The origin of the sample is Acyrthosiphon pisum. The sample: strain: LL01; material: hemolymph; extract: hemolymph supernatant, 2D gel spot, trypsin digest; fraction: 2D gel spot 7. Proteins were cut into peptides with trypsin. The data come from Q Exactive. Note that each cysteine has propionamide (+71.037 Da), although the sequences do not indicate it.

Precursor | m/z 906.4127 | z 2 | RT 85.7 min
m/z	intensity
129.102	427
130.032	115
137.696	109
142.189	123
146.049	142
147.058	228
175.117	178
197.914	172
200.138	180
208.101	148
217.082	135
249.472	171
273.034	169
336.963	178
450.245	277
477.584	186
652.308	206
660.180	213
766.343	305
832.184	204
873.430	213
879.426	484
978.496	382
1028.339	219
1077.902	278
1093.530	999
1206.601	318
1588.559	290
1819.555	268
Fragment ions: y1 +R at 175.117 | y3 +QF at 450.245 | y5 +SD at 652.308 | y6 +N at 766.343 | y7 +L at 879.426 | y8 +V at 978.496 | y9 +D at 1093.530 | y10 +I at 1206.601 | b2 +SE at 217.082
Putative IDs:
1. SETCNIDVLNSDQFR	high, 99%
Mods: only the fixed ones; Theoretical neutral mass: 1810.8156 Da; Share of listed intensity explained: 45%; Source protein: Cuticlin-1 (A0A8R2A5S8); Residues the ladder does not order: S1-E2, T3-N5, S11-D12, Q13-F14